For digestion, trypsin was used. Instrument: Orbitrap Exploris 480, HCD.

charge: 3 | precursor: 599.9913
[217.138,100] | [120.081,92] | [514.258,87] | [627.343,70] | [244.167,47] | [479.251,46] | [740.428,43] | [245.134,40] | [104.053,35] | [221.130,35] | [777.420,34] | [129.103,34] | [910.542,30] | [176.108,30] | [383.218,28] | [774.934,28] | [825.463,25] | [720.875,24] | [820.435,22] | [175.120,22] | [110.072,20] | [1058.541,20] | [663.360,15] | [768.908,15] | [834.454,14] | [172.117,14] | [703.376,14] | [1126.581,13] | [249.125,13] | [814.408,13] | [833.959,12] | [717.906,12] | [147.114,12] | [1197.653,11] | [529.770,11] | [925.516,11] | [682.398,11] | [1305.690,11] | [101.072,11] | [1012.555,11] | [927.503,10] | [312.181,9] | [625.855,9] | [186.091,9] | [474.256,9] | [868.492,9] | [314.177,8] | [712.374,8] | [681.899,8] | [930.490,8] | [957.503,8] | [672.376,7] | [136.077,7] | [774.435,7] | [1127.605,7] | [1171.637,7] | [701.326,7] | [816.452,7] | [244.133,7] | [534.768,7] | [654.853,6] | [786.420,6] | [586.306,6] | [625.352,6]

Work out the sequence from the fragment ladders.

The precursor ion at m/z 599.9913 carries charge 3+, so its neutral mass is 1796.952 Da.

y-ion series, C-terminus onward, starting at 19.018 (water plus a proton):
y1 175.120: +156.102 = R
y2 312.181: +137.061 = H
y3 383.218: +71.037 = A
y4 514.258: +131.040 = M
y5 627.343: +113.085 = L/I
y6 740.428: +113.085 = L/I
y7 868.492: +128.064 = Q
y8 925.516: +57.024 = G
y9 1012.555: +87.039 = S
y10 1126.581: +114.026 = N
Last y ion to whole peptide (MH+): 671.38 = a gap, left open

b ions: N-terminus first, starting mass one proton (1.007):
b2 245.134: +244.127 = a gap that fits F + P, or L/I + M (order open)
b 672.376: +427.242 = a gap, left open
b 786.420: +114.044 = N
b 930.490: +144.070 = a gap that fits G + S (order open)
b 1058.541: +128.051 = Q
b 1171.637: +113.096 = L/I

Sequence with mass gaps: [244.127 Da][427.242 Da]NSGQLLMAHR. Read L as L or I.

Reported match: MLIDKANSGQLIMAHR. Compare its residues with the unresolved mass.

- ML: calculated 244.125, observed 244.127
- IDKA: calculated 427.243, observed 427.242
Peptide mass: 1796.939 Da (calculated).

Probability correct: 99%
Peak identities:
  101.07 imm(Q)
  104.05 imm(M)
  110.07 imm(H)
  175.12 y(1)
  186.09 internal AN
  217.14 a(2)
  244.13 internal DK
  245.13 b(2)
  312.18 y(2)
  314.18 y(5)^2+
  383.22 y(3)
  514.26 y(4)
  529.77 b(10)^2+
  586.31 b(11)^2+
  627.34 y(5)
  654.85 y(12)-17^2+
  663.36 y(12)^2+
  672.38 b(6)
  712.37 y(13)-17^2+
  720.88 y(13)^2+
  740.43 y(6)
  768.91 y(14)-17^2+
  777.42 y(14)^2+
  786.42 b(7)
  825.46 y(15)-17^2+
  833.96 y(15)^2+
  834.45 y(15)^2+ M+1
  868.49 y(7)
  925.52 y(8)
  930.49 b(9)
  1012.56 y(9)
  1058.54 b(10)
  1126.58 y(10)
  1171.64 b(11)